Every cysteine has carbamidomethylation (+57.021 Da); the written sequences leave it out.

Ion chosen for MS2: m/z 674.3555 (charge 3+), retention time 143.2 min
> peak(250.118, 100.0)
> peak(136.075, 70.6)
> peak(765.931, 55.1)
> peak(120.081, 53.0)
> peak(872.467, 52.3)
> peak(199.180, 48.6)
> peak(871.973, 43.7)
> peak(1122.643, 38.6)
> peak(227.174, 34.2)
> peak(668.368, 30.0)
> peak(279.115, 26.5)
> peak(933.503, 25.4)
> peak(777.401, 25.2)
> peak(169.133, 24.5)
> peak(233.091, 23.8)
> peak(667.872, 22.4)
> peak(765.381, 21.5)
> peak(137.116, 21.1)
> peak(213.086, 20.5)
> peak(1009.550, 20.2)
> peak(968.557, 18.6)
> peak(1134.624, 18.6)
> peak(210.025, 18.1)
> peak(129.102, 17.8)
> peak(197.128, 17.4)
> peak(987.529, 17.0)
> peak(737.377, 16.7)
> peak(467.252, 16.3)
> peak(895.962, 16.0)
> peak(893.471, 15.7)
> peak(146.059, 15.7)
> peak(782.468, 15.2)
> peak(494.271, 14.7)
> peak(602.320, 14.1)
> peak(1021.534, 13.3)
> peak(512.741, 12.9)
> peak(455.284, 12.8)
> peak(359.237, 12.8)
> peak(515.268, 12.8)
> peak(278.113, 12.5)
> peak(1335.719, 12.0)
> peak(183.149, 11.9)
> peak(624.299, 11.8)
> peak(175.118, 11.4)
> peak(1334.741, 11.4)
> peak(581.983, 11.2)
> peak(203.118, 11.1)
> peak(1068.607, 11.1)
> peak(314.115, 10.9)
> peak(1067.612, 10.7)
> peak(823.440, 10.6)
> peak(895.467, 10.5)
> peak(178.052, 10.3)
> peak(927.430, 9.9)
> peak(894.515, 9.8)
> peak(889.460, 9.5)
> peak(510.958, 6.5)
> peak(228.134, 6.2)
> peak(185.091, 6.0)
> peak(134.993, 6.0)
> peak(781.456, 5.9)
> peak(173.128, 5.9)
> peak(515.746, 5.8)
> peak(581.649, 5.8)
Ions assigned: y1 +R (175.118), y3 +AL (359.237), y6 +GAD (602.320), y7 +Y (765.381), y8 +K (893.471), y9 +Q (1021.534), y10 +I (1134.624), y12 +SI (1334.741), y12 2+ (667.872), y14 2+ +PV (765.931), y15 2+ +D (823.440), y16 2+ +P (871.973), y16 3+ (581.649), b2 +NY (278.113), a2 (250.118), Imm-Y (136.075), y16 3+ isotope (581.983), y12 2+ isotope (668.368), y16 2+ isotope (872.467)
Possible sequences:
1. NYPDPVSIIQKYGADALR selected as M+1 90%
Chemical formula: C91H142N24O28
Bond coverage: 11 of 17
Species: Homo sapiens
Measured neutral mass: 2020.045 Da (M+1 peak)

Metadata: organism=Homo sapiens. A method paper presenting a Bayesian model for differential expression in labelling-based quantitative proteomics, which analyses peptide-level ratios. These runs belong to a benchmark in which the UPS1 standard protein mixture was spiked in at different amounts, so the differential expression states are known. The sample: material: UPS1 protein standard spike-in; dose: 300 fmol UPS1; method: Q Exactive shotgun LC-MS/MS. Digestion was done with trypsin. Fragmented by HCD.